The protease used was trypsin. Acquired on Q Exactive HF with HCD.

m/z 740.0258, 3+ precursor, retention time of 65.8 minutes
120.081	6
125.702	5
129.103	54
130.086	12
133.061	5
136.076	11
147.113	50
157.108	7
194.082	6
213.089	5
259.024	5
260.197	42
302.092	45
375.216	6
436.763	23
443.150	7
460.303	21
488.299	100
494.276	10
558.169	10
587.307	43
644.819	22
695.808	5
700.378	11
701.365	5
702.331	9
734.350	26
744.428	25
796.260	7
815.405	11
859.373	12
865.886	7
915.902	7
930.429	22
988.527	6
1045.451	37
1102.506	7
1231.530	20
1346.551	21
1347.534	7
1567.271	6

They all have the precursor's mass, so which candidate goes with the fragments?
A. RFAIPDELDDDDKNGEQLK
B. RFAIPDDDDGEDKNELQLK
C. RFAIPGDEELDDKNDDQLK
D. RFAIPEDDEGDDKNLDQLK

B, which is RFAIPDDDDGEDKNELQLK. b and y ions matched: 7 for A, 19 for B, 6 for C and 6 for D.

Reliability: 0.99
Identified fragments: immonium F (120.08), y1-18 (129.10), y1-17 (130.09), y1 (147.11), int PD (213.09), y2 (260.20), b3 (375.22), y7(2+) (436.76), a4 (460.30), b4 (488.30), y8(2+) (494.28), int PDDDD (558.17), y10(2+) (587.31), y11(2+) (644.82), b6 (700.38), y12(2+) (702.33), precursor-17(3+) (734.35), y6 (744.43), b7 (815.41), b15(2+) (859.37), y15(2+) (865.89), b16(2+) (915.90), b8 (930.43), b9 (1045.45), b11 (1231.53), b12 (1346.55)